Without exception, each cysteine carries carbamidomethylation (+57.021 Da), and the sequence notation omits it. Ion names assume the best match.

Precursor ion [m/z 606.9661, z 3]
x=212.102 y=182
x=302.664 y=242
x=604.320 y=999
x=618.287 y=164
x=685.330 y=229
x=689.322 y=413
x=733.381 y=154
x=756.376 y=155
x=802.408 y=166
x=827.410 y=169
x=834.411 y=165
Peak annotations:
mz,ion
604.320,y6
302.664,y6²⁺
834.411,y8
685.330,b6
756.376,b7
827.410,b8
212.102,internal PN
Assignment: M(ox)PNINVAAASTEPGGAFR
Reliability: very likely
PTMs: oxidation on M1; Formula: C77H123N23O26S; Intensity explained: 70%; Backbone bonds with an ion: 5 of 17; Observed mass: 1817.876 Da

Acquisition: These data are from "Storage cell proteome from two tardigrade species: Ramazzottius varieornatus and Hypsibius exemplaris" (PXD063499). The study covers Ramazzottius varieornatus and Hypsibius exemplaris. Conditions of this sample: material: storage cells; treatment: starved 48 h. Peptides were produced with trypsin as the protease. Instrument: Orbitrap Exploris 480, HCD.